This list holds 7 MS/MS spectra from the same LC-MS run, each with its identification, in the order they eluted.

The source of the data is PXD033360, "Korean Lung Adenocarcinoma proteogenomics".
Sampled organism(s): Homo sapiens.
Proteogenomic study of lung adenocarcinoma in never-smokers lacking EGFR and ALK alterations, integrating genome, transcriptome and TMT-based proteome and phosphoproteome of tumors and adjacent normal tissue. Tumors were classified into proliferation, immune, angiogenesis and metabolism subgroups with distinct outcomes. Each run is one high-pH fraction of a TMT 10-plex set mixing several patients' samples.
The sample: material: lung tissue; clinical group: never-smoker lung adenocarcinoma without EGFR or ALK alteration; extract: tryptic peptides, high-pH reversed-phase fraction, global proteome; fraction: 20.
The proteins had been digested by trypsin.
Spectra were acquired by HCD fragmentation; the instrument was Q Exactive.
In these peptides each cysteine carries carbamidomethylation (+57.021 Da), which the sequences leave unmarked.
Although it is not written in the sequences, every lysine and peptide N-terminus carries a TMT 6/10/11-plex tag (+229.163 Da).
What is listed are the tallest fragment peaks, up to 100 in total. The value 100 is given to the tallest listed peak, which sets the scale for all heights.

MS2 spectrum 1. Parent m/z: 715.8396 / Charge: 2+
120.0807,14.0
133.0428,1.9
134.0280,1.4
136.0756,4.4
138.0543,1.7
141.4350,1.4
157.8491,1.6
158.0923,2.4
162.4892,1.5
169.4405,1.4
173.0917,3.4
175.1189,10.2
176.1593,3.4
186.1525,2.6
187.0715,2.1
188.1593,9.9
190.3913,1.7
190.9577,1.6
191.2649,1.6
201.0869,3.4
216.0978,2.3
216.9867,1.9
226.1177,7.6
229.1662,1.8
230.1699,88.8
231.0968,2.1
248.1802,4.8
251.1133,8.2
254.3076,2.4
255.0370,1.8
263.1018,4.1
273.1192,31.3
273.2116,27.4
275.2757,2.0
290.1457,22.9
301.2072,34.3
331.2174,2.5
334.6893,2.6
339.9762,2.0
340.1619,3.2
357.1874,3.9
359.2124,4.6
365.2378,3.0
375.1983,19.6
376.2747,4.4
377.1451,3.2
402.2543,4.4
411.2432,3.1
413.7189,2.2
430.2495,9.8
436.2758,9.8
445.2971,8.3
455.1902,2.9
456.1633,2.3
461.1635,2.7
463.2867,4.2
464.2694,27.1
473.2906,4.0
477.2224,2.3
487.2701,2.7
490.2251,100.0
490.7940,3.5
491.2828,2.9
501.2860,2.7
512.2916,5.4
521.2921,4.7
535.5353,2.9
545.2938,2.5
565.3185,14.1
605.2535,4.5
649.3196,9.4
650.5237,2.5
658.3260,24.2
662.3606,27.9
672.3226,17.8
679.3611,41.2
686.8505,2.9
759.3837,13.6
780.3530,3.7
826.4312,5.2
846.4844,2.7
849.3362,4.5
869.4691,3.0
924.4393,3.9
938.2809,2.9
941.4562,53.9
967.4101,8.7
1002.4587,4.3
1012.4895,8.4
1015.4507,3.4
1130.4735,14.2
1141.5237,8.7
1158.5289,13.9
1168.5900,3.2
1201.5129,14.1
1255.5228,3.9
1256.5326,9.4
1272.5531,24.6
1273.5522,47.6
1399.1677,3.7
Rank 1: AYTNFDAERD - 0.99
Chemical formula: C59[13C]4H92N15[15N]O22
Explained intensity: 56%
Annotation: imm. F 120.0807, imm. Y 136.0756, AE-CO internal 173.0917, DA internal 187.0715, AE internal 201.0869, TN internal 216.0978, tag ion 230.1699, FD internal 263.1018, y2-NH3+ 273.1192, a1+ 273.2116, y2+ 290.1457, b1+ 301.2072, AER internal 357.1874, NFD internal 377.1451, a2+ 436.2758, b2+ 464.2694, y4+ 490.2251, b3+ 565.3185, y5+ 605.2535, b9++ 649.3196, b4+ 679.3611, b5+ 826.4312, y7-NH3+ 849.3362, b6+ 941.4562, y8+ 967.4101, b7+ 1012.4895, y9+ 1130.4735

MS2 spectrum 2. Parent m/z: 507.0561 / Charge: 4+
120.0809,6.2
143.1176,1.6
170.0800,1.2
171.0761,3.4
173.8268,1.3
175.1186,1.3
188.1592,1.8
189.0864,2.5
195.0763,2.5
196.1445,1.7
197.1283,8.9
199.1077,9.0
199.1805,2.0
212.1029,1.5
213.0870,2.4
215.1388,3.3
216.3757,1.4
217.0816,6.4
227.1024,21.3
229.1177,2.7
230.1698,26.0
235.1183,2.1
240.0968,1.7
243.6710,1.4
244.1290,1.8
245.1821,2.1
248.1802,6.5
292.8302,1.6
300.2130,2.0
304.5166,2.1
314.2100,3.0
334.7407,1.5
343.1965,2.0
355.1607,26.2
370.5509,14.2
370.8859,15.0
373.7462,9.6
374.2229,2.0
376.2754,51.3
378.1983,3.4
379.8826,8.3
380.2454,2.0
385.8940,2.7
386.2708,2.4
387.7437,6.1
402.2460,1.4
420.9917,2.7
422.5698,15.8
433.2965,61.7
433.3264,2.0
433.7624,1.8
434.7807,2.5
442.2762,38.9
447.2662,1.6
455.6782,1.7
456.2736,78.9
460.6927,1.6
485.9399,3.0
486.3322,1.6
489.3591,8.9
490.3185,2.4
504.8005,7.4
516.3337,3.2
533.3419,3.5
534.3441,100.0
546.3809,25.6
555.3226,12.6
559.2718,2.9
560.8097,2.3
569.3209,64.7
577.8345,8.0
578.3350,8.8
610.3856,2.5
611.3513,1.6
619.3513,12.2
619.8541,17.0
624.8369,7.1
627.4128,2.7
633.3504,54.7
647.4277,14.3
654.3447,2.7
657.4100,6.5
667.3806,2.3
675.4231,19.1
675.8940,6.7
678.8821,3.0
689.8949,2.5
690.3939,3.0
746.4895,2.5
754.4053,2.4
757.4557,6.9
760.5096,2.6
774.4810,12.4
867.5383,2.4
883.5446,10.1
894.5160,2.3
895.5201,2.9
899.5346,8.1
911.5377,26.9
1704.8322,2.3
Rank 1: RQLFHPEQLITGK - 0.90; or RQIFHPEQLITGK - 0.10
These differ only by I and L, which have the same mass.
Chemical formula: C87[13C]8H155N23[15N]2O23
Explained intensity: 67%
Annotation (first sequence): imm. F 120.0809, IT-H2O internal 197.1283, PE-CO internal 199.1077, IT internal 215.1388, PE internal 227.1024, tag ion 230.1698, HP internal 235.1183, b5+++ 304.5166, b3++ 314.2100, PEQ internal 355.1607, y1+ 376.2754, b7+++ 379.8826, b1+ 386.2708, b4++ 387.7437, b8+++ 422.5698, y2+ 433.2965, b5-H2O++ 447.2662, b5++ 456.2736, a2+ 486.3322, b6++ 504.8005, y3-H2O+ 516.3337, y3+ 534.3441, b7-NH3++ 560.8097, b7++ 569.3209, b3-NH3+ 610.3856, b8-NH3++ 624.8369, b3+ 627.4128, b8++ 633.3504, y4+ 647.4277, b9++ 689.8949, b9++ M+1 690.3939, a4+ 746.4895, b4-NH3+ 757.4557, y5+ 760.5096, b4+ 774.4810, a5+ 883.5446, b5-NH3+ 894.5160, b5+ 911.5377

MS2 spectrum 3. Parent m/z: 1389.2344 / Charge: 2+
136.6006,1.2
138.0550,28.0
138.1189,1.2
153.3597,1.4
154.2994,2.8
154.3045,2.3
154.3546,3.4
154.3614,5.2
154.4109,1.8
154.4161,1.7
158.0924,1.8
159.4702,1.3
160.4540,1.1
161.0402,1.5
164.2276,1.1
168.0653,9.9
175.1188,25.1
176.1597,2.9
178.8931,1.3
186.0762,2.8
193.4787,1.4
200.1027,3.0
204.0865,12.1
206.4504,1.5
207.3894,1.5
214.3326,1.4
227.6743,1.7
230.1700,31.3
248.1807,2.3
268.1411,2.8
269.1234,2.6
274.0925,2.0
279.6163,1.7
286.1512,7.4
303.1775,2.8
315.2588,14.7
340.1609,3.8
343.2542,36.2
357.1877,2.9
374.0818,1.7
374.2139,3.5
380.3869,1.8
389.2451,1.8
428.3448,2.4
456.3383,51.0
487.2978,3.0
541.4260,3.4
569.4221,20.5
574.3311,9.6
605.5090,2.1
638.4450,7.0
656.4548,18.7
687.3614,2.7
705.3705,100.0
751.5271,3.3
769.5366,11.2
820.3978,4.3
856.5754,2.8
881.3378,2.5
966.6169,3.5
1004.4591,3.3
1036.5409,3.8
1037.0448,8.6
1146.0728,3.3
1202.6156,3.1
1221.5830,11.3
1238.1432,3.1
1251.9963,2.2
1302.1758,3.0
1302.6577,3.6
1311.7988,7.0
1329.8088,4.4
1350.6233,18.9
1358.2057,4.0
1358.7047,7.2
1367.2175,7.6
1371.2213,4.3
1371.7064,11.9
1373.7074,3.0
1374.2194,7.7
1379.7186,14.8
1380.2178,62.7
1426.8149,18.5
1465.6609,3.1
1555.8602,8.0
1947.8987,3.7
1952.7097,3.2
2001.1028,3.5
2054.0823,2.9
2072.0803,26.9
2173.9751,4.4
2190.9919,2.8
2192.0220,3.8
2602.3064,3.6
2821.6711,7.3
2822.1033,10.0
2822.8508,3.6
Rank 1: LLISLSQGNRDESTNVDMSLAQR as its M+1 isotope - 0.99
Chemical formula: C112[13C]4H199N34[15N]O41S
Explained intensity: 71%
Protein: Annexin A11 (ANXA11, P50995)
Residues: 337-359
Organism: Homo sapiens
Annotation: y1-NH3+ 158.0924, y1+ 175.1188, AQ internal 200.1027, tag ion 230.1700, y2-NH3+ 286.1512, y2+ 303.1775, a1+ 315.2588, b1+ 343.2542, y3-NH3+ 357.1877, y3+ 374.2139, a2+ 428.3448, b2+ 456.3383, y4+ 487.2978, a3+ 541.4260, b3+ 569.4221, y5+ 574.3311, b4-H2O+ 638.4450, b4+ 656.4548, y6-H2O+ 687.3614, y6+ 705.3705, b5-H2O+ 751.5271, b5+ 769.5366, y7+ 820.3978, b6+ 856.5754, b7-H2O+ 966.6169, y18++ 1004.4591, b17++ 1036.5409, b17++ M+1 1037.0448, y11+ 1221.5830, b10+ 1311.7988, y12+ 1350.6233, p-H2O++ 1379.7186, p-NH3++ 1380.2178, b11+ 1426.8149, y13+ 1465.6609, b12+ 1555.8602, b17-H2O+ 2054.0823, b17+ 2072.0803, y20-NH3+ 2190.9919

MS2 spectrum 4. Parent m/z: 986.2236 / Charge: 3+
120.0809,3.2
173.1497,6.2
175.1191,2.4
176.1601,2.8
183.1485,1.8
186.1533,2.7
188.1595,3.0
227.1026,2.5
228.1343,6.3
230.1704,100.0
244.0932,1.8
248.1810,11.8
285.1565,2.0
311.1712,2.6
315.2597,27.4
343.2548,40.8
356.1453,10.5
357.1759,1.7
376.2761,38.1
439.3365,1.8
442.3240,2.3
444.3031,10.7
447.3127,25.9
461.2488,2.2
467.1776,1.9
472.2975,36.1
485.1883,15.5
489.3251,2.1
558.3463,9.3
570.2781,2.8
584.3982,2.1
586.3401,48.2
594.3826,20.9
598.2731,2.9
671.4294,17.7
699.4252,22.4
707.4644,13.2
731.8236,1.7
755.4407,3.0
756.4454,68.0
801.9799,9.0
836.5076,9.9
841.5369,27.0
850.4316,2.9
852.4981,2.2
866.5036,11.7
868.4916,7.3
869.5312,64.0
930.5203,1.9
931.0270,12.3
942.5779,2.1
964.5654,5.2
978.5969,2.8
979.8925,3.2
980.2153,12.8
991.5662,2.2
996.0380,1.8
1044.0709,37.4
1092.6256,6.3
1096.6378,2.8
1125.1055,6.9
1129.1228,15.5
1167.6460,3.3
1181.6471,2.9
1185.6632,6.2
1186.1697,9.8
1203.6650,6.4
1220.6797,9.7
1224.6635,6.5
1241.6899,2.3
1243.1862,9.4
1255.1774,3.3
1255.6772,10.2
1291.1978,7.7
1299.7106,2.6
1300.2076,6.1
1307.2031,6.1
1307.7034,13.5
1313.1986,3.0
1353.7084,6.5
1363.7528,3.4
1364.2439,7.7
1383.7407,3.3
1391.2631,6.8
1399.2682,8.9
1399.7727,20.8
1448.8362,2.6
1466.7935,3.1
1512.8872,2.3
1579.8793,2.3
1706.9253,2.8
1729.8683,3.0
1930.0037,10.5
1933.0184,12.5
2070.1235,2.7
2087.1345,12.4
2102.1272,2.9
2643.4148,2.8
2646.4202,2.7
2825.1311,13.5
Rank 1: LENLGIPEEELLRQQQELFAK as its M+1 isotope - 0.99
Chemical formula: C127[13C]8H221N31[15N]2O40
Explained intensity: 81%
Protein: Protein Dr1 (DR1, Q01658)
Residues: 108-128
Organism: Homo sapiens
Annotation: imm. F 120.0809, PE internal 227.1026, NL internal 228.1343, tag ion 230.1704, EN internal 244.0932, NLG internal 285.1565, a1+ 315.2597, b1+ 343.2548, PEE internal 356.1453, ENL internal 357.1759, y1+ 376.2761, a2+ 444.3031, y2+ 447.3127, b2+ 472.2975, PEEE internal 485.1883, a3+ 558.3463, b3+ 586.3401, y3+ 594.3826, PEEEL internal 598.2731, a4+ 671.4294, b4+ 699.4252, y4+ 707.4644, b5+ 756.4454, y11++ 801.9799, y5+ 836.5076, a6+ 841.5369, b6-NH3+ 852.4981, y12++ 866.5036, b13++ 868.4916, b6+ 869.5312, y13++ 931.0270, y6+ 964.5654, p-H2O+++ 979.8925, p-NH3+++ 980.2153, y15++ 1044.0709, y7+ 1092.6256, b17++ 1125.1055, y17++ 1129.1228, b18++ 1181.6471, y18++ 1185.6632, y18++ M+1 1186.1697, y8-NH3+ 1203.6650, y8+ 1220.6797, b9+ 1224.6635, b19++ 1255.1774, b19++ M+1 1255.6772, y20++ 1307.2031, y20++ M+1 1307.7034, b10+ 1353.7084, b11+ 1466.7935, b12+ 1579.8793, y15-NH3+ 2070.1235, y15+ 2087.1345, b16-H2O+ 2102.1272

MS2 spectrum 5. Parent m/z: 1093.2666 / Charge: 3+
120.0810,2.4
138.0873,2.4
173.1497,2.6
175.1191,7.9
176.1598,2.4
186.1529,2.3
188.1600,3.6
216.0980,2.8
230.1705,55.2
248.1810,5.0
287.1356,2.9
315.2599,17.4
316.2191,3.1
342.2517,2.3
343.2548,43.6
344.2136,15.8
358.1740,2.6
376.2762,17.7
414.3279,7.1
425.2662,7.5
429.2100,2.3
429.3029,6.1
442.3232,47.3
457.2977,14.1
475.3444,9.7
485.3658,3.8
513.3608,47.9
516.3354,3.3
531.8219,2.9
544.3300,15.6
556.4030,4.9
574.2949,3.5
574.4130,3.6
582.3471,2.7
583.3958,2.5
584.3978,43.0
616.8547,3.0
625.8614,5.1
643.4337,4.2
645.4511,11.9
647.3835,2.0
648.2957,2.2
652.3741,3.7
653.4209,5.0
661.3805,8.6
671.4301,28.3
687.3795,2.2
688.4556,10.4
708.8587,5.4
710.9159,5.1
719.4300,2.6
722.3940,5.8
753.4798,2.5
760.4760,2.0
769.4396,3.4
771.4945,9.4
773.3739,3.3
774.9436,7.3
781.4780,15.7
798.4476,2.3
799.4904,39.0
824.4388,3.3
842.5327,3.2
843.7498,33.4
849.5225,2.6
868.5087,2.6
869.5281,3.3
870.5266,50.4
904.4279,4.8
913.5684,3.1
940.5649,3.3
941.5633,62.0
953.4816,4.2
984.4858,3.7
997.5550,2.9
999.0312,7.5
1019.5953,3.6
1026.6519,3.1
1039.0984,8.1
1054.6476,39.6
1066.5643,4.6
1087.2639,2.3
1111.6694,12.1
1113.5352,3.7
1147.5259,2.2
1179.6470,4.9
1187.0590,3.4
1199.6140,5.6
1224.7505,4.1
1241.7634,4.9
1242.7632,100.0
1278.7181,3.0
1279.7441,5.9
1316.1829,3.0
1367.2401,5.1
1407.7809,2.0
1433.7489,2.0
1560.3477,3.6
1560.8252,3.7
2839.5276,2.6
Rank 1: NLSPGAVESDVRGITGVDLFGTTDAVVK as its M+2 isotope - 0.90
Chemical formula: C138[13C]8H241N35[15N]2O47
Explained intensity: 20%
Protein: Coatomer subunit alpha (COPA, P53621)
Residues: 171-198
Organism: Homo sapiens
Annotation: imm. F 120.0810, tag ion 230.1705, a1+ 316.2191, b1+ 344.2136, y1+ 376.2762, a2+ 429.3029, b2+ 457.2977, y2+ 475.3444, a3+ 516.3354, b3+ 544.3300, y3-H2O+ 556.4030, y3+ 574.4130, y4+ 645.4511, y5+ 760.4760, b6+ 769.4396, b7+ 868.5087, b8+ 997.5550, b18++ 999.0312, y8+ 1019.5953, y18++ 1039.0984, b10+ 1199.6140, y10+ 1279.7441, b24++ 1316.1829

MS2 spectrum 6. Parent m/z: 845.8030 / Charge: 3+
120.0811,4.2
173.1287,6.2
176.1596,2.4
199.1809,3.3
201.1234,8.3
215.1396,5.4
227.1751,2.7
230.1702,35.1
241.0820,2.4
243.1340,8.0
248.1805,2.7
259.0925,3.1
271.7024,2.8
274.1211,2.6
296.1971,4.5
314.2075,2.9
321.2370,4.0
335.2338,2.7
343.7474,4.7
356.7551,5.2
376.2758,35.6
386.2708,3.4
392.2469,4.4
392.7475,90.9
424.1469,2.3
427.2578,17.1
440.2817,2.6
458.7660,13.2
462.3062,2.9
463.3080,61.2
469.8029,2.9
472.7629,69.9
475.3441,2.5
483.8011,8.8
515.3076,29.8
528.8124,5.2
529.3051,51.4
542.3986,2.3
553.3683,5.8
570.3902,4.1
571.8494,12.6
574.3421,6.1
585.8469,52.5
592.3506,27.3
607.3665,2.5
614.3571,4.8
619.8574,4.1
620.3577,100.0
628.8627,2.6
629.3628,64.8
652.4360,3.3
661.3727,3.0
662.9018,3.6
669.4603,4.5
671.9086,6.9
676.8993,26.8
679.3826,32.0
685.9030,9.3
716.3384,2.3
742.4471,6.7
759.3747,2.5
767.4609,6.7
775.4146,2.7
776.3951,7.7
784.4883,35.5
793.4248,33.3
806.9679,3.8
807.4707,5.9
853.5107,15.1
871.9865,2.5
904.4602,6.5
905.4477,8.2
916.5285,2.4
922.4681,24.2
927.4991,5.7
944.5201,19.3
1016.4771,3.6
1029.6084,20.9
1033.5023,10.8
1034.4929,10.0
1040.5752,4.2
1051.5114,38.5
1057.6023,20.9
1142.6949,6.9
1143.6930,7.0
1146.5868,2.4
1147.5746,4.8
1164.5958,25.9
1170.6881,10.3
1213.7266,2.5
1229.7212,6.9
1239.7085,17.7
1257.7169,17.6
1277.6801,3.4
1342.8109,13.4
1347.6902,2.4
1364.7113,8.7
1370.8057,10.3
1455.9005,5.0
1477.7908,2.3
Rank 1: RAIVDCIISIIEENSESK as its M+1 isotope - 0.99
Chemical formula: C103[13C]8H190N26[15N]2O36S
Explained intensity: 86%
Protein: Coatomer subunit gamma-1 (COPG1, Q9Y678)
Residues: 415-432
Organism: Homo sapiens
Annotation: IS-CO internal 173.1287, II-CO internal 199.1809, IS internal 201.1234, IE-CO internal 215.1396, II internal 227.1751, tag ion 230.1702, EE-H2O internal 241.0820, IE internal 243.1340, EE internal 259.0925, CI internal 274.1211, IIS-H2O internal 296.1971, IIS internal 314.2075, b4++ 335.2338, y1+ 376.2758, b1+ 386.2708, b5++ 392.7475, b2-NH3+ 440.2817, y2+ 463.3080, b6++ 472.7629, b7++ 529.3051, a3+ 542.3986, b3-NH3+ 553.3683, b3+ 570.3902, y3-H2O+ 574.3421, b8++ 585.8469, y3+ 592.3506, b9-H2O++ 620.3577, b9++ 629.3628, b4-NH3+ 652.4360, y4-H2O+ 661.3727, b4+ 669.4603, b10-H2O++ 676.8993, y4+ 679.3826, b10++ 685.9030, b11++ 742.4471, b5-NH3+ 767.4609, y5-H2O+ 775.4146, y5-NH3+ 776.3951, b5+ 784.4883, y5+ 793.4248, b12++ 806.9679, b12++ M+1 807.4707, y6-H2O+ 904.4602, y6-NH3+ 905.4477, a6+ 916.5285, y6+ 922.4681, b6-NH3+ 927.4991, b6+ 944.5201, a7+ 1029.6084, y7-H2O+ 1033.5023, y7-NH3+ 1034.4929, b7-NH3+ 1040.5752, y7+ 1051.5114, b7+ 1057.6023, a8+ 1142.6949, a8+ M+1 1143.6930, y8-H2O+ 1146.5868, y8-NH3+ 1147.5746, y8+ 1164.5958, b8+ 1170.6881, a9+ 1229.7212, b9-H2O+ 1239.7085, b9+ 1257.7169, y9+ 1277.6801, a10+ 1342.8109, y10-NH3+ 1347.6902, y10+ 1364.7113, b10+ 1370.8057, y11+ 1477.7908

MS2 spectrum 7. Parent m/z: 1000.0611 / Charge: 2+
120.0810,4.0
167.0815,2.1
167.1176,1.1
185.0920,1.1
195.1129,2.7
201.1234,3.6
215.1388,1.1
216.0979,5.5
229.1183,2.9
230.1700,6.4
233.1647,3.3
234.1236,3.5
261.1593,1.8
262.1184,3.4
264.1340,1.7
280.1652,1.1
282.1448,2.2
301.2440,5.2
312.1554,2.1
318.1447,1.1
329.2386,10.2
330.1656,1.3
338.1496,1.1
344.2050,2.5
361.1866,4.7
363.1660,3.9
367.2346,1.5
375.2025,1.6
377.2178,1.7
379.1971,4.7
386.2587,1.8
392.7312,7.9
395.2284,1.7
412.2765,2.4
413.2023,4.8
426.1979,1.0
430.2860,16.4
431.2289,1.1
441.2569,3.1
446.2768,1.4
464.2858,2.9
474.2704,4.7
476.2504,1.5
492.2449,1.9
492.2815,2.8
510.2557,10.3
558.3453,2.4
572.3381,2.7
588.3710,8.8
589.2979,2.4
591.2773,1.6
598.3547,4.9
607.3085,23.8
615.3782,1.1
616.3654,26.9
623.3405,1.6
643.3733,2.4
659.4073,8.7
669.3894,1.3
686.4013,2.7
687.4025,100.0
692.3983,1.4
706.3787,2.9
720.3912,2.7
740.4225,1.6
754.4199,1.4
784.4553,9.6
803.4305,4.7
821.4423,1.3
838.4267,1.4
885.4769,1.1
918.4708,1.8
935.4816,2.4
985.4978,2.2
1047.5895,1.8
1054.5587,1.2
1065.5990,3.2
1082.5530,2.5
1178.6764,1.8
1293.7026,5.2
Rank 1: VTWAPPPSIDLTNFLV - 0.99
Chemical formula: C93[13C]4H148N19[15N]O25
Explained intensity: 82%
Protein: Fibronectin (FN1, P02751)
Residues: 1376-1391
Organism: Homo sapiens
Annotation: imm. F 120.0810, PS-H2O internal 167.0815, PP-CO internal 167.1176, PS internal 185.0920, PP internal 195.1129, SI internal 201.1234, LT internal 215.1388, TN internal 216.0979, ID internal 229.1183, tag ion 230.1700, FL-CO internal 233.1647, NF-CO internal 234.1236, FL internal 261.1593, NF internal 262.1184, PPS-H2O internal 264.1340, PPS internal 282.1448, a1+ 301.2440, DLT-H2O internal 312.1554, b1+ 329.2386, DLT internal 330.1656, TNF internal 363.1660, NFL internal 375.2025, PPPS internal 379.1971, PPSI internal 395.2284, b2-H2O+ 412.2765, PSID internal 413.2023, b2+ 430.2860, y4-H2O+ 474.2704, LTNF internal 476.2504, y4+ 492.2815, PPSID internal 510.2557, a3+ 588.3710, b3-H2O+ 598.3547, PPPSID internal 607.3085, b3+ 616.3654, PPSIDL internal 623.3405, a4+ 659.4073, b4-H2O+ 669.3894, b4+ 687.4025, b5+ 784.4553, y7-H2O+ 803.4305, y7+ 821.4423, b8-H2O+ 1047.5895, b8+ 1065.5990, b9+ 1178.6764, b10+ 1293.7026